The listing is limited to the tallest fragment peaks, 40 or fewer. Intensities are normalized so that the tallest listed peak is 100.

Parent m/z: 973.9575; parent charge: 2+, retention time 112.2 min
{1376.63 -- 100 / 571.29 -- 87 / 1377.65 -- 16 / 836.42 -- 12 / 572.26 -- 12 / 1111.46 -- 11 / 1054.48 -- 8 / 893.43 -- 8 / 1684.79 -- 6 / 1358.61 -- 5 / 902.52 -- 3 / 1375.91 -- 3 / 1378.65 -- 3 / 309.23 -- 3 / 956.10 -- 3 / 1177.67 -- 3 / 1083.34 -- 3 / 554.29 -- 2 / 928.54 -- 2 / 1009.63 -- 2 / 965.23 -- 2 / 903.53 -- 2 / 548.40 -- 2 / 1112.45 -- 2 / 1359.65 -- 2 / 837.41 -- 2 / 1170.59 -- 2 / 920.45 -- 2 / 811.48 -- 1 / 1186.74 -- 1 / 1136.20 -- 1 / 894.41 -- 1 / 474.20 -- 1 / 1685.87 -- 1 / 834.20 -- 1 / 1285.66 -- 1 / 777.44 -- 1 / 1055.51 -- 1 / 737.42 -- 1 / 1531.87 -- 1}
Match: (+304.21)-FEDDDQGPPAPPNPF, 90%
Mods: a TMTpro tag on the N-terminus
Chemical formula: C82[13C]7H124N18[15N]2O29
Calculated mass: 1945.9019 Da
Mass error: -0.7 ppm
Intensity explained: 85%
Bonds covered: 5 of 14
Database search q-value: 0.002
Source protein: Gamma-adducin (Add3, Q62847)
Residues whose order the peaks leave open: F1-Q6, P8-A10, P12-N13, P14-F15
Interpreted peaks: 1376.63 b10; 571.29 y5; 1377.65 b10 M+1; 836.42 y8; 572.26 y5 M+1; 1111.46 b7; 1054.48 b6; 893.43 y9; 1684.79 b13; 1358.61 b10-H2O; 554.29 y5-NH3; 1112.45 b7 M+1; 837.41 y8 M+1; 894.41 y9 M+1; 474.20 y4; 1685.87 b13 M+1; 1055.51 b6 M+1

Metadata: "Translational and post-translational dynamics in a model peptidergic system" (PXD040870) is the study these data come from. Derived from Rattus norvegicus. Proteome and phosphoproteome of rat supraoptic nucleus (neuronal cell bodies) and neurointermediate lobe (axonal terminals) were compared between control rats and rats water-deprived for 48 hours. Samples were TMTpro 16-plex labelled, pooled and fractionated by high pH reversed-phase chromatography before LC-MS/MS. Experimental condition: strain: Sprague Dawley; material: supraoptic nucleus (neuronal cell bodies); group: treatments mixed within TMT plex: control and 48 h water deprivation; fraction: 12. Protease for the digest: trypsin. Spectra were recorded on Orbitrap Fusion Lumos using CID fragmentation. Expect fragment mass errors of up to 0.5 m/z.